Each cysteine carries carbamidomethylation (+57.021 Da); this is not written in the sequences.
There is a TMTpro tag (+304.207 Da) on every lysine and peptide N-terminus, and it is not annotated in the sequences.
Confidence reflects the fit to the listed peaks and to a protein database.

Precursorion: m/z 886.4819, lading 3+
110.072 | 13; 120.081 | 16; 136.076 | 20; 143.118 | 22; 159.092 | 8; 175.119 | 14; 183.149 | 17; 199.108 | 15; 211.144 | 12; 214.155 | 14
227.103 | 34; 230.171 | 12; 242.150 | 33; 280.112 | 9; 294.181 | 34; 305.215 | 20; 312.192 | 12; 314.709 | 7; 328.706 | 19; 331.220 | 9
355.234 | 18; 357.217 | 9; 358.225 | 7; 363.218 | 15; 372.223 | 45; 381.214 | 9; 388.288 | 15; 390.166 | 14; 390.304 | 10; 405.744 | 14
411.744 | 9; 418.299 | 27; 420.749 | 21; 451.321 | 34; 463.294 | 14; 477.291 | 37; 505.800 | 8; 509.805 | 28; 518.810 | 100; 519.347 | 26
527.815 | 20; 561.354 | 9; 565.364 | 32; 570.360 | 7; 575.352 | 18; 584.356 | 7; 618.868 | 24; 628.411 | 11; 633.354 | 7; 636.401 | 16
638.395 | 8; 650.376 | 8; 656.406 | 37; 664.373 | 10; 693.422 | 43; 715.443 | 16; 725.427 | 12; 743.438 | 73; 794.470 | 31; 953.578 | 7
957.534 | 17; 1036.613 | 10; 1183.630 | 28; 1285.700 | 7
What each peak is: imm(H) 110.07, imm(F) 120.08, imm(Y) 136.08, int PL-28 183.15, int PE-28 199.11, int PL 211.14, int PE 227.10, int PLT-18 294.18, whole tag 305.22, int PLT 312.19, b3^2+ 328.71, b4-18^2+ 363.22, b4^2+ 372.22, int PEY 390.17, a1 390.30, b5-18^2+ 411.74, b1 418.30, b5^2+ 420.75, y1 451.32, b6^2+ 477.29, b7-18^2+ 518.81, b2 519.35, b7^2+ 527.82, y2 565.36, b8-18^2+ 575.35, b8^2+ 584.36, a3 628.41, y3 636.40, b3-18 638.40, b3 656.41, b9^2+ 664.37, y4 693.42, a4 715.44, b4-18 725.43, b4 743.44, y5 794.47, b6 953.58, y6 957.53, b7-18 1036.61, y8 1183.63
Proposed peptide: ITHSPLTICFPEYTGANK, probability 99%
PTMs: only the fixed ones
Molecular formula: C108[13C]14H191N25[15N]4O34S
Mass error: +2.2 ppm
Share of listed intensity explained: 75%
Cleavages seen: 16 of 17
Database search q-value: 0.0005
Protein: Guanine nucleotide-binding protein G(i) subunit alpha-2 (GNAI2, P04899)
Residues: 279-296
Species: Homo sapiens
Order not fixed by the main ion series: P11-E12

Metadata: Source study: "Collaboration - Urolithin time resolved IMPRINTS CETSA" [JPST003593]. The sample was sourced from Homo sapiens. Time-resolved IMPRINTS-CETSA was used to profile changes in protein thermal stability and abundance in HEK293 cells treated with urolithin. Cells from three biological replicates treated with DMSO or urolithin for 30 min, 2 h, 6 h and 12 h were heated and multiplexed with TMT16 labels, and each multiplex was fractionated before LC-MS. The sample: strain: HEK293; material: cells; fraction: 18. The proteins underwent trypsin digestion. The instrument in this experiment was Q Exactive; ions were fragmented by HCD.